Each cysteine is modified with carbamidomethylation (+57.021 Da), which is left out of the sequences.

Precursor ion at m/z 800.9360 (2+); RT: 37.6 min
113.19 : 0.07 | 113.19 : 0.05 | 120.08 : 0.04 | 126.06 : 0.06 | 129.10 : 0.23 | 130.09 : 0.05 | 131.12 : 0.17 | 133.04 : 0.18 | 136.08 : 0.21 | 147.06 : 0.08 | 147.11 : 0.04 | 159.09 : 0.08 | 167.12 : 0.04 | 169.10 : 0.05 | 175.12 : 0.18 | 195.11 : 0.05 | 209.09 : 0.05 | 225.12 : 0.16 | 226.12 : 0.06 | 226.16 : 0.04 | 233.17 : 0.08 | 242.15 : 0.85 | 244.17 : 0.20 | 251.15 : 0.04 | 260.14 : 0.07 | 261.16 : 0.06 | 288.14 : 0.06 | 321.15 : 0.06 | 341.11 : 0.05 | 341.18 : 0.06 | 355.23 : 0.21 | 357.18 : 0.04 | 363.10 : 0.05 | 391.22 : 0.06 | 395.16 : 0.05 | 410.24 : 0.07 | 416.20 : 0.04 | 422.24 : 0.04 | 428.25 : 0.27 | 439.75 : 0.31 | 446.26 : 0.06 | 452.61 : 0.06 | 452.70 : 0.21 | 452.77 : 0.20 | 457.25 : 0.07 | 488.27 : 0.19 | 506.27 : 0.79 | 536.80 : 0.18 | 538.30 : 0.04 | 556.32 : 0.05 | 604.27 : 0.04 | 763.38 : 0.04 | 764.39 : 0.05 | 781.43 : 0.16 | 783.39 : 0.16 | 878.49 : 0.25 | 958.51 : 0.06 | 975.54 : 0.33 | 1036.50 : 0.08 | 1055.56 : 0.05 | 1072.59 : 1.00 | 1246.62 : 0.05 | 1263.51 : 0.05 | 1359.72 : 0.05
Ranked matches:
* [+43.0058]-LTGLTPPPPQQPALQ [90%]
Modifications: carbamylation on the N-terminus; Monoisotopic mass: 1599.8621 Da; Bonds covered: 6 of 14; Measured neutral mass: 1599.857 Da
Fragment annotation: 129.10 (a1), 410.24 (b4-18), 428.25 (b4), 556.32 (y5), 781.43 (y7), 878.49 (y8), 958.51 (y9-17), 975.54 (y9), 1055.56 (y10-17), 1072.59 (y10)

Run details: Taxonomy: Homo sapiens. Sample conditions: health: Merkel cell carcinoma; material: extracellular vesicles (exosomes) from cell culture; strain: MKL2. Fragmentation technique: HCD.